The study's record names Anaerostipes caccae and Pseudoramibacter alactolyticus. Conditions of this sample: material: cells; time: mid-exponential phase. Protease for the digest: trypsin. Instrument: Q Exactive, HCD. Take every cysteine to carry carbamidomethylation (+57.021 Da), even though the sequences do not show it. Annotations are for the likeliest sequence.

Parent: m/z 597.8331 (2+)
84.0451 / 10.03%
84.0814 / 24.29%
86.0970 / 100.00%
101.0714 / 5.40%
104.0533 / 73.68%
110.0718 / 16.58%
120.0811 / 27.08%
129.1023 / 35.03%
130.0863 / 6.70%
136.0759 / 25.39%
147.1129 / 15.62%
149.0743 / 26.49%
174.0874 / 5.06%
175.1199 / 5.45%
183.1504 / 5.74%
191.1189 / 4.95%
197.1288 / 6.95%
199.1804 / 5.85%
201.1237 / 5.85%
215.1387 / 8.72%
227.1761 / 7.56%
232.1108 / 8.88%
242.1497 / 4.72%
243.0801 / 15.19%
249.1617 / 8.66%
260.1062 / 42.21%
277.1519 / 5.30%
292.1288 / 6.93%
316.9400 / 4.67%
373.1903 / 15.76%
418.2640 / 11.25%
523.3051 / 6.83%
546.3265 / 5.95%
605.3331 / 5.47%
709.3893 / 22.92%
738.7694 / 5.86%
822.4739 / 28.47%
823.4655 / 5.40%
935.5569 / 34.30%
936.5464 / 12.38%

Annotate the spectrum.
  147.1129 y1+ +K
  418.2640 y4+ +SAL
  546.3265 y5+ +Q
  709.3893 y6+ +Y
  822.4739 y7+ +L
  935.5569 y8+ +L
  260.1062 b2+ +MQ
  373.1903 b3+ +L
  129.1023 y1-H2O+
  130.0863 y1-NH3+
  523.3051 y9-H2O++
  243.0801 b2-NH3+
  232.1108 a2+
  199.1804 int. LL-CO
  227.1761 int. LL
  242.1497 int. QL
  292.1288 int. YQ
  84.0451 Imm-Q-NH3
  84.0814 Imm-K-NH3
  86.0970 Imm-L/I
  101.0714 Imm-Q
  104.0533 Imm-M
  136.0759 Imm-Y

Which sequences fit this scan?
MQLLYQSALK, 0.99

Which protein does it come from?
RelA/SpoT domain protein (ANACAC_02585, B0MG75, Anaerostipes caccae), residues 19 to 28.

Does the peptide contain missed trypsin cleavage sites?
It has none.